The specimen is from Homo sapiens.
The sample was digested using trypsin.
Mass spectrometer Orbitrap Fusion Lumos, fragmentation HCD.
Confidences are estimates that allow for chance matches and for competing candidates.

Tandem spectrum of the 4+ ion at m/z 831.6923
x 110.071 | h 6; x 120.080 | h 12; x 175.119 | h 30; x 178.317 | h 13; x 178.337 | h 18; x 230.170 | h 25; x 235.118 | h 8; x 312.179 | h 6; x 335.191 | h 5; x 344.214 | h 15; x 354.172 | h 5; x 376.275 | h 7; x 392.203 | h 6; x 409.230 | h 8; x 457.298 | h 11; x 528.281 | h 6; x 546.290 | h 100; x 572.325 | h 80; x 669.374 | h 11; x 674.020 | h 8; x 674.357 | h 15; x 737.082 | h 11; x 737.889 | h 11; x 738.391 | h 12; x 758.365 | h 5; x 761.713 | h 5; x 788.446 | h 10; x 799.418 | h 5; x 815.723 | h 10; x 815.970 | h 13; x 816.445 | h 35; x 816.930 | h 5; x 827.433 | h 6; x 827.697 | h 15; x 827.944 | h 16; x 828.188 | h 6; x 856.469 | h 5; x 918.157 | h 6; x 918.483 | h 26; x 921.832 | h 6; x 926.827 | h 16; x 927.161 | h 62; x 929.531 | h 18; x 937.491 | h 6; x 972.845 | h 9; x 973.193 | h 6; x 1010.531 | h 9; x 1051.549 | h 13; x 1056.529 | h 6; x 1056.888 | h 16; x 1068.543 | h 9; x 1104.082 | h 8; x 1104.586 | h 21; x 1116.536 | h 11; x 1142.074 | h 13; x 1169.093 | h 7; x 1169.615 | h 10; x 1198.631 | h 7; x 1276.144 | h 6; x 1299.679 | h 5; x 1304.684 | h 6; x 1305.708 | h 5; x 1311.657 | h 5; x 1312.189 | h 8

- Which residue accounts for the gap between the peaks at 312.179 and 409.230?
  Gap 97.051: proline (P), residue mass 97.053.

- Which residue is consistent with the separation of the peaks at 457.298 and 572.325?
  Observed difference: 115.027. Matching residue: aspartate (D). Residue mass: 115.027.

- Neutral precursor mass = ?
  Applying (m/z − 1.00728) × 4 yields 3322.740 Da.

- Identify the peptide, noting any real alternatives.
  (tmt)-NLDPFLLFDEFK(tmt)GGRPGGFPDHPHR
Chance of being right: 0.99

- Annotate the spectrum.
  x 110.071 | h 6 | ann H immonium; x 120.080 | h 12 | ann F immonium; x 175.119 | h 30 | ann y1; x 178.317 | h 13 | ann ?; x 178.337 | h 18 | ann ?; x 230.170 | h 25 | ann whole tag; x 235.118 | h 8 | ann internal HP; x 312.179 | h 6 | ann y2; x 335.191 | h 5 | ann ?; x 344.214 | h 15 | ann b1; x 354.172 | h 5 | ann ?; x 376.275 | h 7 | ann ?; x 392.203 | h 6 | ann y3-NH3; x 409.230 | h 8 | ann y3; x 457.298 | h 11 | ann b2; x 528.281 | h 6 | ann y4-H2O; x 546.290 | h 100 | ann y4; x 572.325 | h 80 | ann b3; x 669.374 | h 11 | ann b4; x 674.020 | h 8 | ann y16 3+; x 674.357 | h 15 | ann y16 3+ isotope; x 737.082 | h 11 | ann ?; x 737.889 | h 11 | ann ?; x 738.391 | h 12 | ann ?; x 758.365 | h 5 | ann y6; x 761.713 | h 5 | ann ?; x 788.446 | h 10 | ann a5; x 799.418 | h 5 | ann b5-NH3; x 815.723 | h 10 | ann ?; x 815.970 | h 13 | ann ?; x 816.445 | h 35 | ann b5; x 816.930 | h 5 | ann ?; x 827.433 | h 6 | ann precursor-NH3 4+; x 827.697 | h 15 | ann ?; x 827.944 | h 16 | ann ?; x 828.188 | h 6 | ann ?; x 856.469 | h 5 | ann ?; x 918.157 | h 6 | ann y22 3+; x 918.483 | h 26 | ann ?; x 921.832 | h 6 | ann ?; x 926.827 | h 16 | ann b21 3+; x 927.161 | h 62 | ann ?; x 929.531 | h 18 | ann b6; x 937.491 | h 6 | ann y15-NH3 2+; x 972.845 | h 9 | ann ?; x 973.193 | h 6 | ann ?; x 1010.531 | h 9 | ann y16 2+; x 1051.549 | h 13 | ann ?; x 1056.529 | h 6 | ann ?; x 1056.888 | h 16 | ann ?; x 1068.543 | h 9 | ann ?; x 1104.082 | h 8 | ann ?; x 1104.586 | h 21 | ann ?; x 1116.536 | h 11 | ann y10; x 1142.074 | h 13 | ann ?; x 1169.093 | h 7 | ann ?; x 1169.615 | h 10 | ann ?; x 1198.631 | h 7 | ann ?; x 1276.144 | h 6 | ann ?; x 1299.679 | h 5 | ann ?; x 1304.684 | h 6 | ann ?; x 1305.708 | h 5 | ann ?; x 1311.657 | h 5 | ann y12-H2O; x 1312.189 | h 8 | ann ?

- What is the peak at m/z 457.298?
  The m/z 457.298 peak is b2, meaning the first 2 residues (NL), charge 1+.